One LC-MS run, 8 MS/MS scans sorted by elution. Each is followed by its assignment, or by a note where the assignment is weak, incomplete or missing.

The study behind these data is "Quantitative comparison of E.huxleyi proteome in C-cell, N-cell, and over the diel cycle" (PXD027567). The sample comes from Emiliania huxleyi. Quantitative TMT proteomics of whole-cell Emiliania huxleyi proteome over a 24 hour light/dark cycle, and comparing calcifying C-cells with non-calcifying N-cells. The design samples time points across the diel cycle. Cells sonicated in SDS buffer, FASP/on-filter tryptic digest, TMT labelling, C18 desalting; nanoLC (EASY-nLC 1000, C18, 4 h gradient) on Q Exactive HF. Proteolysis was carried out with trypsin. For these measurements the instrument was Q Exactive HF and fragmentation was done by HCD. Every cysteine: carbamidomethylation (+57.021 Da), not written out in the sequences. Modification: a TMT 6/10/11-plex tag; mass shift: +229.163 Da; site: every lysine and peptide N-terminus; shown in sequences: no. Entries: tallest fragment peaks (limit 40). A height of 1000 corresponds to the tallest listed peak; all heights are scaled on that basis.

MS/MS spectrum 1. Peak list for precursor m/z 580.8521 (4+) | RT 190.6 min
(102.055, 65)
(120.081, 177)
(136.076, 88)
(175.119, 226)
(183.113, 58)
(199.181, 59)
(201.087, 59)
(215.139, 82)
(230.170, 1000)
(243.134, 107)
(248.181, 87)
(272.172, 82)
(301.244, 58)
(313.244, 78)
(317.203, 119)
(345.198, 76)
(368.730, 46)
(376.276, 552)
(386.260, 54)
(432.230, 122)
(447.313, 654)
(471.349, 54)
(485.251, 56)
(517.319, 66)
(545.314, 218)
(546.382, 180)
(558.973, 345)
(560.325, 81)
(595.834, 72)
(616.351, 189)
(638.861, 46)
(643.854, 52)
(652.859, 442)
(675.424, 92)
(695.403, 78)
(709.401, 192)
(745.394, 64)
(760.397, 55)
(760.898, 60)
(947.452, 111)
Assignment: DSLAESDKLILEVAK as its M+2 isotope (0.99)
Modifications: only the fixed ones | Chemical formula: C95[13C]12H183N20[15N]3O32 | Bonds covered: 12 of 14 | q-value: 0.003 | Measured neutral mass: 2319.379 Da (M+2 peak) | Order taken from the database: S6-D7
Peaks accounted for:
(102.055, 65) = E immonium
(120.081, 177) = unknown
(136.076, 88) = unknown
(175.119, 226) = unknown
(183.113, 58) = unknown
(199.181, 59) = unknown
(201.087, 59) = internal-AE
(215.139, 82) = internal-LE-CO
(230.170, 1000) = tag ion
(243.134, 107) = internal-LE
(248.181, 87) = unknown
(272.172, 82) = unknown
(301.244, 58) = unknown
(313.244, 78) = unknown
(317.203, 119) = a1
(345.198, 76) = b1
(368.730, 46) = unknown
(376.276, 552) = y1
(386.260, 54) = unknown
(432.230, 122) = b2
(447.313, 654) = y2
(471.349, 54) = internal-KL
(485.251, 56) = unknown
(517.319, 66) = a3
(545.314, 218) = b3
(546.382, 180) = y3
(558.973, 345) = unknown
(560.325, 81) = internal-SDK
(595.834, 72) = unknown
(616.351, 189) = b4
(638.861, 46) = unknown
(643.854, 52) = b8-H2O++
(652.859, 442) = b8++
(675.424, 92) = y4
(695.403, 78) = unknown
(709.401, 192) = b9++
(745.394, 64) = b5
(760.397, 55) = unknown
(760.898, 60) = unknown
(947.452, 111) = b7

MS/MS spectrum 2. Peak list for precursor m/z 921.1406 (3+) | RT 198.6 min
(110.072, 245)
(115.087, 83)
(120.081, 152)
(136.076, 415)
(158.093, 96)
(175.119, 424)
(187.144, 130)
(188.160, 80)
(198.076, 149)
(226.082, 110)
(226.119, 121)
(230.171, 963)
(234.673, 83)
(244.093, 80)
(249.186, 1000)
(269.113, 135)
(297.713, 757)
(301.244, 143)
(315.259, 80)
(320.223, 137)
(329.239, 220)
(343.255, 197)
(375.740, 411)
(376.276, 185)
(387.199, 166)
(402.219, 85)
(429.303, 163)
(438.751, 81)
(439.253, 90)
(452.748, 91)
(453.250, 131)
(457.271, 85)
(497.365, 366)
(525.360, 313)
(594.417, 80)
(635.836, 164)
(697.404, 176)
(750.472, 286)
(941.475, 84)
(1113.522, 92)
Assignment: VM[+15.9949]LPQYGGNEVTLGDEDYVLFR as its M+1 isotope (0.55); alternatively another sequence or form (0.45)
Measured neutral mass: 2760.400 Da (M+1 peak)
Peaks accounted for:
(110.072, 245) = unknown
(115.087, 83) = unknown
(120.081, 152) = F immonium
(136.076, 415) = Y immonium
(158.093, 96) = y1-NH3
(175.119, 424) = y1
(187.144, 130) = unknown
(188.160, 80) = unknown
(198.076, 149) = unknown
(226.082, 110) = unknown
(226.119, 121) = unknown
(230.171, 963) = tag ion
(234.673, 83) = unknown
(244.093, 80) = unknown
(249.186, 1000) = unknown
(269.113, 135) = unknown
(297.713, 757) = unknown
(301.244, 143) = a1
(315.259, 80) = unknown
(320.223, 137) = unknown
(329.239, 220) = b1
(343.255, 197) = unknown
(375.740, 411) = unknown
(376.276, 185) = unknown
(387.199, 166) = unknown
(402.219, 85) = unknown
(429.303, 163) = unknown
(438.751, 81) = unknown
(439.253, 90) = unknown
(452.748, 91) = unknown
(453.250, 131) = unknown
(457.271, 85) = unknown
(497.365, 366) = unknown
(525.360, 313) = b3-CH4SO
(594.417, 80) = unknown
(635.836, 164) = unknown
(697.404, 176) = y5
(750.472, 286) = b5-CH4SO
(941.475, 84) = y7
(1113.522, 92) = y9

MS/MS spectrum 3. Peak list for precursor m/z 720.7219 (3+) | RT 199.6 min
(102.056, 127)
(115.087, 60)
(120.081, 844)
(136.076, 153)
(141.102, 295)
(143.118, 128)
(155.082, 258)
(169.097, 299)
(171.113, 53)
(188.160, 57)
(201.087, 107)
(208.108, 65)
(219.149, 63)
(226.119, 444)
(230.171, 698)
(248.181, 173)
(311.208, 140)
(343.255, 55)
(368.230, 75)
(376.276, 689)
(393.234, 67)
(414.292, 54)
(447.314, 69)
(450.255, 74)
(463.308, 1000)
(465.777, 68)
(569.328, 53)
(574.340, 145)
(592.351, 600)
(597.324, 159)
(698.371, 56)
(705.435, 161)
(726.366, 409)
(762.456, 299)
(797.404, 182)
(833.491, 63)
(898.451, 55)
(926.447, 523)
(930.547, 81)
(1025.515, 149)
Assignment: YGFEAEVFGPAGLESK as its M+1 isotope (0.99)
Modifications: only the fixed ones | Chemical formula: C95[13C]8H153N19[15N]2O29 | Bonds covered: 14 of 15 | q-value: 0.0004 | Measured neutral mass: 2159.144 Da (M+1 peak) | Order taken from the database: F8-G9
Peaks accounted for:
(102.056, 127) = E immonium
(115.087, 60) = unknown
(120.081, 844) = F immonium
(136.076, 153) = Y immonium
(141.102, 295) = internal-PA-CO
(143.118, 128) = internal-GL-CO
(155.082, 258) = internal-GP
(169.097, 299) = internal-PA
(171.113, 53) = internal-GL
(188.160, 57) = unknown
(201.087, 107) = internal-EA
(208.108, 65) = unknown
(219.149, 63) = unknown
(226.119, 444) = internal-GPA
(230.171, 698) = tag ion
(248.181, 173) = unknown
(311.208, 140) = unknown
(343.255, 55) = unknown
(368.230, 75) = unknown
(376.276, 689) = y1
(393.234, 67) = b1
(414.292, 54) = unknown
(447.314, 69) = unknown
(450.255, 74) = b2
(463.308, 1000) = y2
(465.777, 68) = y7++
(569.328, 53) = a3
(574.340, 145) = y3-H2O
(592.351, 600) = y3
(597.324, 159) = b3
(698.371, 56) = a4
(705.435, 161) = y4
(726.366, 409) = b4
(762.456, 299) = y5
(797.404, 182) = b5
(833.491, 63) = y6
(898.451, 55) = a6
(926.447, 523) = b6
(930.547, 81) = y7
(1025.515, 149) = b7

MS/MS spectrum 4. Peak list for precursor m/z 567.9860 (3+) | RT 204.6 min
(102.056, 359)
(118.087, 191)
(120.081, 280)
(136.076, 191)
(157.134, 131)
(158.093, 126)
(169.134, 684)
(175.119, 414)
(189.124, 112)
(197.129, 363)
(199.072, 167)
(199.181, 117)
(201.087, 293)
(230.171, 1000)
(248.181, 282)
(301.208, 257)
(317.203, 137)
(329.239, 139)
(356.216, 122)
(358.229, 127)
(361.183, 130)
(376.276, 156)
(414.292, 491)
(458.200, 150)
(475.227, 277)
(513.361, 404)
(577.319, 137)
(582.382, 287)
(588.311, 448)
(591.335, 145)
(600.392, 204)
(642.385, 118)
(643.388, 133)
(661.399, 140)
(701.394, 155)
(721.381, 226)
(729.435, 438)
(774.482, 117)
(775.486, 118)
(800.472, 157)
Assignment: AIVSEAEAIINGER as its M+1 isotope (0.99)
Modifications: only the fixed ones | Chemical formula: C70[13C]4H126N19[15N]O25 | Bonds covered: 11 of 13 | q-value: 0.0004 | Measured neutral mass: 1700.936 Da (M+1 peak) | Order taken from the database: E7-A8, G12-E13
Peaks accounted for:
(102.056, 359) = E immonium
(118.087, 191) = unknown
(120.081, 280) = unknown
(136.076, 191) = unknown
(157.134, 131) = unknown
(158.093, 126) = y1-NH3
(169.134, 684) = unknown
(175.119, 414) = y1
(189.124, 112) = unknown
(197.129, 363) = unknown
(199.072, 167) = unknown
(199.181, 117) = unknown
(201.087, 293) = unknown
(230.171, 1000) = tag ion
(248.181, 282) = unknown
(301.208, 257) = b1
(317.203, 137) = unknown
(329.239, 139) = unknown
(356.216, 122) = unknown
(358.229, 127) = unknown
(361.183, 130) = y3
(376.276, 156) = unknown
(414.292, 491) = b2
(458.200, 150) = y4-NH3
(475.227, 277) = y4
(513.361, 404) = b3
(577.319, 137) = unknown
(582.382, 287) = b4-H2O
(588.311, 448) = y5
(591.335, 145) = unknown
(600.392, 204) = b4
(642.385, 118) = unknown
(643.388, 133) = unknown
(661.399, 140) = unknown
(701.394, 155) = y6
(721.381, 226) = unknown
(729.435, 438) = b5
(774.482, 117) = unknown
(775.486, 118) = unknown
(800.472, 157) = b6

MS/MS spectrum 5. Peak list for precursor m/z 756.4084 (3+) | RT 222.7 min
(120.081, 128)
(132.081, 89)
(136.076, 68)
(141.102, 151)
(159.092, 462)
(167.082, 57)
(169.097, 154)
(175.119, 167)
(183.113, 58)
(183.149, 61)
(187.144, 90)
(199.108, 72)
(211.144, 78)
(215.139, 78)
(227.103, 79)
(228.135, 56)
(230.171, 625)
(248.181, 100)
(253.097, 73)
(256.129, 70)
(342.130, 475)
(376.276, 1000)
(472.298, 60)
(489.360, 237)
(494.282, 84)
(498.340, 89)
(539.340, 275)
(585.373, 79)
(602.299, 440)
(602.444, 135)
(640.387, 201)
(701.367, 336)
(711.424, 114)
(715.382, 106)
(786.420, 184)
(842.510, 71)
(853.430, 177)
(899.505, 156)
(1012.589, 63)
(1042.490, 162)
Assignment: AEGDVPEDLWTLATYK as its M+1 isotope (0.90)
Modifications: only the fixed ones | Chemical formula: C98[13C]8H162N20[15N]2O32 | Bonds covered: 7 of 15 | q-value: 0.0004 | Measured neutral mass: 2266.203 Da (M+1 peak) | Order taken from the database: A1-D4, P6-D8, L9-L12
Peaks accounted for:
(120.081, 128) = unknown
(132.081, 89) = unknown
(136.076, 68) = Y immonium
(141.102, 151) = unknown
(159.092, 462) = W immonium
(167.082, 57) = unknown
(169.097, 154) = unknown
(175.119, 167) = unknown
(183.113, 58) = unknown
(183.149, 61) = unknown
(187.144, 90) = internal-TL-CO
(199.108, 72) = internal-PE-CO
(211.144, 78) = unknown
(215.139, 78) = internal-TL
(227.103, 79) = internal-PE
(228.135, 56) = unknown
(230.171, 625) = tag ion
(248.181, 100) = unknown
(253.097, 73) = unknown
(256.129, 70) = unknown
(342.130, 475) = internal-PED
(376.276, 1000) = y1
(472.298, 60) = unknown
(489.360, 237) = unknown
(494.282, 84) = unknown
(498.340, 89) = unknown
(539.340, 275) = y2
(585.373, 79) = unknown
(602.299, 440) = b4
(602.444, 135) = unknown
(640.387, 201) = y3
(701.367, 336) = b5
(711.424, 114) = y4
(715.382, 106) = unknown
(786.420, 184) = unknown
(842.510, 71) = unknown
(853.430, 177) = unknown
(899.505, 156) = unknown
(1012.589, 63) = unknown
(1042.490, 162) = b8

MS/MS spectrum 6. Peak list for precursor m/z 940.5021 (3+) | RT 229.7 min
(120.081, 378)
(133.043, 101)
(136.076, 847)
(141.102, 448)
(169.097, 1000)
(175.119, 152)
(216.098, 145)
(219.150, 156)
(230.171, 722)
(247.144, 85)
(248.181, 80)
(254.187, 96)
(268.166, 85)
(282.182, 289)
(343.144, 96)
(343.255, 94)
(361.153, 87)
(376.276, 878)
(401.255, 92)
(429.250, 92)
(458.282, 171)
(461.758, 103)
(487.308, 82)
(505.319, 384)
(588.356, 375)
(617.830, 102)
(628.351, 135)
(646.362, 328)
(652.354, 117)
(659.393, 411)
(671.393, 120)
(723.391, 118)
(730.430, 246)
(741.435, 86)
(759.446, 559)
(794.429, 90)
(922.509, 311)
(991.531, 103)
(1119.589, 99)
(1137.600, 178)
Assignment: LDSTLYSQPAIFVCSLAAM[+15.9949]EK as its M+1 isotope (0.99)
Modifications: oxidation on M19 | Chemical formula: C120[13C]8H206N26[15N]2O38S2 | Bonds covered: 11 of 20 | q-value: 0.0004 | Measured neutral mass: 2818.484 Da (M+1 peak) | Order taken from the database: S3-T4, S7-Q8, P9-L16
Peaks accounted for:
(120.081, 378) = F immonium
(133.043, 101) = C(cam) immonium
(136.076, 847) = Y immonium
(141.102, 448) = internal-PA-CO
(169.097, 1000) = internal-PA
(175.119, 152) = unknown
(216.098, 145) = internal-SQ
(219.150, 156) = internal-FV-CO
(230.171, 722) = tag ion
(247.144, 85) = internal-FV
(248.181, 80) = unknown
(254.187, 96) = unknown
(268.166, 85) = unknown
(282.182, 289) = internal-PAI
(343.144, 96) = internal-CSL-H2O
(343.255, 94) = b1
(361.153, 87) = internal-CSL
(376.276, 878) = y1
(401.255, 92) = unknown
(429.250, 92) = internal-PAIF
(458.282, 171) = b2
(461.758, 103) = unknown
(487.308, 82) = y2-H2O
(505.319, 384) = y2
(588.356, 375) = y3-CH4SO
(617.830, 102) = unknown
(628.351, 135) = b4-H2O
(646.362, 328) = b4
(652.354, 117) = y3
(659.393, 411) = y4-CH4SO
(671.393, 120) = unknown
(723.391, 118) = y4
(730.430, 246) = y5-CH4SO
(741.435, 86) = b5-H2O
(759.446, 559) = b5
(794.429, 90) = y5
(922.509, 311) = b6
(991.531, 103) = b7-H2O
(1119.589, 99) = b8-H2O
(1137.600, 178) = b8

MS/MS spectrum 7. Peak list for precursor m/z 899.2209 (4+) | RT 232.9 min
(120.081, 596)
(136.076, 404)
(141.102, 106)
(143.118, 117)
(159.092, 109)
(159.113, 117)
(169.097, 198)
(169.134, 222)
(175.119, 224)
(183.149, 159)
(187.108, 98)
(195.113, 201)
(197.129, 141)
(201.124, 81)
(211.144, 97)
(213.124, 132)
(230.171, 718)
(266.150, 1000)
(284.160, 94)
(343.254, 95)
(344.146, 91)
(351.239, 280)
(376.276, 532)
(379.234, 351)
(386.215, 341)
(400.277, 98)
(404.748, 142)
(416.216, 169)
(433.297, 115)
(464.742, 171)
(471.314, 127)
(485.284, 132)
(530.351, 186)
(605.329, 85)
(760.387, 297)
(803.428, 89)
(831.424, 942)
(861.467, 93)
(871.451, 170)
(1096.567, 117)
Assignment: LGACEAPPAIISTYLGETM[+15.9949]TAYLDEFRK as its M+2 isotope (0.90)
Modifications: oxidation on M19 | Chemical formula: C155[13C]8H257N35[15N]2O49S2 | Bonds covered: 8 of 27 | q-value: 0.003 | Measured neutral mass: 3592.854 Da (M+2 peak) | Order taken from the database: C4-E5, P7-A9, I10-D24, E25-R27
Peaks accounted for:
(120.081, 596) = F immonium
(136.076, 404) = Y immonium
(141.102, 106) = unknown
(143.118, 117) = unknown
(159.092, 109) = unknown
(159.113, 117) = unknown
(169.097, 198) = unknown
(169.134, 222) = unknown
(175.119, 224) = unknown
(183.149, 159) = unknown
(187.108, 98) = unknown
(195.113, 201) = unknown
(197.129, 141) = unknown
(201.124, 81) = unknown
(211.144, 97) = unknown
(213.124, 132) = unknown
(230.171, 718) = tag ion
(266.150, 1000) = internal-APP
(284.160, 94) = unknown
(343.254, 95) = b1
(344.146, 91) = unknown
(351.239, 280) = unknown
(376.276, 532) = y1
(379.234, 351) = internal-PPAI
(386.215, 341) = unknown
(400.277, 98) = b2
(404.748, 142) = y4++
(416.216, 169) = unknown
(433.297, 115) = unknown
(464.742, 171) = unknown
(471.314, 127) = b3
(485.284, 132) = unknown
(530.351, 186) = unknown
(605.329, 85) = unknown
(760.387, 297) = b5
(803.428, 89) = a6
(831.424, 942) = b6
(861.467, 93) = unknown
(871.451, 170) = unknown
(1096.567, 117) = b9

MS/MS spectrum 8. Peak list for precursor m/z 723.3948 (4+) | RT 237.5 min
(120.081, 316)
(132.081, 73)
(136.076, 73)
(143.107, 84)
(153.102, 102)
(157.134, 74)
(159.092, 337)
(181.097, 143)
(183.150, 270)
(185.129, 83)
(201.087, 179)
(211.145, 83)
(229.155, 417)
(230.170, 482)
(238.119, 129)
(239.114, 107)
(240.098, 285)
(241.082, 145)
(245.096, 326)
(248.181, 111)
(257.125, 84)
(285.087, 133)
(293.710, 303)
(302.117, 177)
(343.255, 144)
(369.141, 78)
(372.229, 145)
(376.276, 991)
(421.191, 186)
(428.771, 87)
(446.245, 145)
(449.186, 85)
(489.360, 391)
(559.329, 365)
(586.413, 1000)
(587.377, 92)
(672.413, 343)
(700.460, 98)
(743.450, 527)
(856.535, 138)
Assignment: DTLIALAEEQQIPM[+15.9949]GFWDPLK as its M+1 isotope (0.80); alternatively DTLIALAEEQQIPMGFW[+15.9949]DPLK as its M+1 isotope (0.05); alternatively another sequence or form (0.15)
Measured neutral mass: 2889.550 Da (M+1 peak)
Peaks accounted for, taking the likeliest candidate:
(120.081, 316) = F immonium
(132.081, 73) = unknown
(136.076, 73) = unknown
(143.107, 84) = unknown
(153.102, 102) = unknown
(157.134, 74) = internal-IA-CO
(159.092, 337) = W immonium
(181.097, 143) = unknown
(183.150, 270) = internal-IP-CO
(185.129, 83) = internal-IA
(201.087, 179) = internal-AE
(211.145, 83) = internal-IP
(229.155, 417) = unknown
(230.170, 482) = tag ion
(238.119, 129) = unknown
(239.114, 107) = unknown
(240.098, 285) = unknown
(241.082, 145) = unknown
(245.096, 326) = internal-PM[+15.9949]
(248.181, 111) = unknown
(257.125, 84) = internal-QQ
(285.087, 133) = unknown
(293.710, 303) = y3++
(302.117, 177) = internal-PM[+15.9949]G
(343.255, 144) = unknown
(369.141, 78) = unknown
(372.229, 145) = unknown
(376.276, 991) = y1
(421.191, 186) = unknown
(428.771, 87) = unknown
(446.245, 145) = b2
(449.186, 85) = internal-FWD
(489.360, 391) = y2
(559.329, 365) = b3
(586.413, 1000) = y3
(587.377, 92) = unknown
(672.413, 343) = b4
(700.460, 98) = unknown
(743.450, 527) = b5
(856.535, 138) = b6